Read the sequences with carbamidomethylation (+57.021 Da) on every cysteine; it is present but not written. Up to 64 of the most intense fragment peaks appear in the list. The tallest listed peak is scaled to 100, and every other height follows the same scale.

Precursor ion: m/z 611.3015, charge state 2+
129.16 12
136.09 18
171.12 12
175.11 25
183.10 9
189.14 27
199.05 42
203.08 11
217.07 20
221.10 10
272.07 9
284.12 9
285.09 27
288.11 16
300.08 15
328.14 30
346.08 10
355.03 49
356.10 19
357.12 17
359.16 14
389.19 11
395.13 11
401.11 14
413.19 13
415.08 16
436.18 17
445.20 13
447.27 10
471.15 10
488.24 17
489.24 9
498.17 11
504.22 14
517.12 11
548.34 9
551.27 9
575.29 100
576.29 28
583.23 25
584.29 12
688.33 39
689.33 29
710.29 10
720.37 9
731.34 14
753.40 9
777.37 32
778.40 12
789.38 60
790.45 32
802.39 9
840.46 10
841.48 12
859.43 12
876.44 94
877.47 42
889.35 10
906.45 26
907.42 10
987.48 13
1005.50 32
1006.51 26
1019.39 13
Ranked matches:
- DTESTISEAIR	high
Formula: C49H84N14O22
Theoretical neutral mass: 1220.5885 Da
Explained intensity: 51%
Bond coverage: 8 of 10
Source protein: Transaldolase (tal, Q118F4)
Residues: 118-128
Residues whose order the peaks leave open: D1-T2, A9-I10
Fragment assignments: 575.29 [y(5)], 876.44 [y(8)], 789.38 [y(7)], 877.47 [y(8)+i], 199.05 [b(2)-H2O], 688.33 [y(6)], 1005.50 [y(9)], 790.45 [y(7)+i], 328.14 [b(3)-H2O], 576.29 [y(5)+i], 189.14 [a(2)], 175.11 [y(1)], 217.07 [b(2)], 488.24 [y(4)], 288.11 [y(2) or y(5)²⁺], 415.08 [b(4)-H2O], 359.16 [y(3)], 987.48 [y(9)-H2O], 859.43 [y(8)-NH3], 346.08 [b(3)]

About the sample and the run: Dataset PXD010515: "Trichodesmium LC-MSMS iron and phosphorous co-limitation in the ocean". Sample organism: Trichodesmium erythraeum IMS101. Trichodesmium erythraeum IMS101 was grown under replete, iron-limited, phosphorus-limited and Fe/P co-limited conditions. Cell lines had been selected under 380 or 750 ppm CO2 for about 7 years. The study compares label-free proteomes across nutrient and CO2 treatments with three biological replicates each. The sample: strain: IMS101. The peptides result from digestion with trypsin. Acquired on Orbitrap Fusion. Fragment m/z values are accurate only to about 0.5.